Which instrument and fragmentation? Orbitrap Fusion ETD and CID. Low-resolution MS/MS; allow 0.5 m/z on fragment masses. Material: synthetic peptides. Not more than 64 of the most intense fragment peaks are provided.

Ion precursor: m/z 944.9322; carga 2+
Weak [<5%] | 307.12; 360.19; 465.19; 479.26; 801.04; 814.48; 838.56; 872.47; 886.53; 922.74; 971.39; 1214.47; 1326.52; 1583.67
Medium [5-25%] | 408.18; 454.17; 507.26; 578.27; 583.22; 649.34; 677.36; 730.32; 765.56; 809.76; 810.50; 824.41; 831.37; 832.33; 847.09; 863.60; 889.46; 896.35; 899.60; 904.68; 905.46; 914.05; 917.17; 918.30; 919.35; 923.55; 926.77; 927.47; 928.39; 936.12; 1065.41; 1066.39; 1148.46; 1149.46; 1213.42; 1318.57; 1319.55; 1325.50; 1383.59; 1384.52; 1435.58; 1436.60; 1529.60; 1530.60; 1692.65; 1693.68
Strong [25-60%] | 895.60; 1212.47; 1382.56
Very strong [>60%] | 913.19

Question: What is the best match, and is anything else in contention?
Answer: VPYFGIM[Oxidation]FSTFEFC[Carbamidomethyl]K
Match confidence: secure, 99%

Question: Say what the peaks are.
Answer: 307.12 y2 +C[Carbamidomethyl]K; 454.17 y3 +F; 583.22 y4 +E; 730.32 y5 +F; 831.37 y6 +T; 918.30 y7 +S; 1065.41 y8 +F; 1212.47 y9 +M[Oxidation]; 1325.50 y10 +I; 1382.56 y11 +G; 1529.60 y12 +F; 765.56 y12++; 1692.65 y13 +Y; 847.09 y13++; 895.60 y14++ +P; 360.19 b3 +VPY; 507.26 b4 +F; 677.36 b6 +GI; 824.41 b7 +M[Oxidation]; 971.39 b8 +F; 1435.58 b12; 479.26 a4; 649.34 a6; 936.12 precursor-H2O++; 832.33 y6 13C; 919.35 y7 13C; 1066.39 y8 13C; 1213.42 y9 13C; 1326.52 y10 13C; 1383.59 y11 13C; 1436.60 b12 13C; 1530.60 y12 13C

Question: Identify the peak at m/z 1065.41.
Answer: The ion observed at m/z 1065.41 is y8. It represents the last 8 residues (FSTFEFCK), charge 1+.

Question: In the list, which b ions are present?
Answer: b3, b4, b6, b7, b8 and b12.

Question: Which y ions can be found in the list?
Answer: y2, y3, y4, y5, y6, y7, y8, y9, y10, y11, y12, y13 and y14.